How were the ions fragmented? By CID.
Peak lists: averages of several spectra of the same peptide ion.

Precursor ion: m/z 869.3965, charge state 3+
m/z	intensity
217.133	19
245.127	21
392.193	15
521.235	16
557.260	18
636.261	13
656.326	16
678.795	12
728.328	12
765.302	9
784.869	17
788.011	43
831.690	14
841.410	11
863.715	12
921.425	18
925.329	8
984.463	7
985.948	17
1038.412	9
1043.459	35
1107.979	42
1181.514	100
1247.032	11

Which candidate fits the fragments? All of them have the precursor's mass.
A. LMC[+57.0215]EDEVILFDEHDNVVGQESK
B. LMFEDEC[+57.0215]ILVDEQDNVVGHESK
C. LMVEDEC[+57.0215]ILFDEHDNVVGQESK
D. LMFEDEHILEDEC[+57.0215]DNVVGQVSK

The answer is B, LMFEDEC[+57.0215]ILVDEQDNVVGHESK. The b and y ions that match come to 4 for A, 20 for B, 4 for C and 11 for D.

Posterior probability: 0.99
Matched peaks:
217.133 → a2
245.127 → b2
392.193 → b3
521.235 → b4
557.260 → y5
636.261 → b5
656.326 → y6
678.795 → y12 2+
728.328 → y13 2+
765.302 → b6
784.869 → y14 2+
788.011 → y20 3+
831.690 → y21 3+
841.410 → y15 2+
863.715 → parent-NH3 3+
921.425 → y16 2+
925.329 → b7
984.463 → y9
985.948 → y17 2+
1038.412 → b8
1043.459 → y18 2+
1107.979 → y19 2+
1181.514 → y20 2+
1247.032 → y21 2+